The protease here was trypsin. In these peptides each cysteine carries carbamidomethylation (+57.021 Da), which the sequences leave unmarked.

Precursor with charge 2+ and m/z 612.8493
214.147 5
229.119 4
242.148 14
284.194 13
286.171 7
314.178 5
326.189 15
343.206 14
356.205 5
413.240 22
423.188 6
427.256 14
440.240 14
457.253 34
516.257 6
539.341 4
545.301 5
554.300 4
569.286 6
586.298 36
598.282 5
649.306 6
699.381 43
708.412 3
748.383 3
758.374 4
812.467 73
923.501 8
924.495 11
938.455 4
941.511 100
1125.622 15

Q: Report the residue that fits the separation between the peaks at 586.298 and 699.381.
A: The distance between the peaks is 113.083, which fits the residue mass of leucine or isoleucine (L/I), 113.084.

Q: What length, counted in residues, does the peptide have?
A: Length: 10 residues.

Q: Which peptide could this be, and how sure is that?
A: {"VK(+56.03)ELIENPAR": 0.90}

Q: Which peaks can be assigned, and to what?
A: 284.194 = b2, 343.206 = y3, 413.240 = b3, 427.256 = int(K(+56.03)EL), 457.253 = y4, 586.298 = y5, 699.381 = y6, 812.467 = y7, 923.501 = y8-H2O, 924.495 = y8-NH3, 941.511 = y8, 1125.622 = y9

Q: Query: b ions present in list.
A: b2 and b3.

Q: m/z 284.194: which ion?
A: The peak at m/z 284.194 is the ion b2, which here means the first 2 residues (VK), charge 1+.

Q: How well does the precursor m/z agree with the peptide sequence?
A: The theoretical value, m/z 612.8510, yields a relative error of -2.7 ppm.

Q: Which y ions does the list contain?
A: y3, y4, y5, y6, y7, y8 and y9.